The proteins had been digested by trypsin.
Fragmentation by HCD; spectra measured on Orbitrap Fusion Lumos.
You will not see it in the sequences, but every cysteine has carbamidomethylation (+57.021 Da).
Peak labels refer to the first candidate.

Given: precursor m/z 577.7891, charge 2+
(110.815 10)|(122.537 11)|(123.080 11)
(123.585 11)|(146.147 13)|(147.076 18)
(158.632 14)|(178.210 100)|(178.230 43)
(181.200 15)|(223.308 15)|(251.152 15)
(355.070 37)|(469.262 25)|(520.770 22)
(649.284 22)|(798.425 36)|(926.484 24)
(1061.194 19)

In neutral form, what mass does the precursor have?
Using (m/z − 1.00728) × 2, the mass is 1153.564 Da.

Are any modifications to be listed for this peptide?
Yes, it is modified: a diglycine remnant of ubiquitin on K5.

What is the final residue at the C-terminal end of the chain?
Arginine, R.

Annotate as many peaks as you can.
y3 (469.262); y7(2+) (520.770); y5 (798.425); y6 (926.484)

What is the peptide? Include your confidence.
NNQSK[GG]FFR - firm, 99%

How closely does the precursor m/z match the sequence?
Error in ppm: +0.7 (calculated m/z 577.7887).

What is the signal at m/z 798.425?
m/z 798.425 is labelled y5, which refers to the last 5 residues (SKFFR), charge 1+.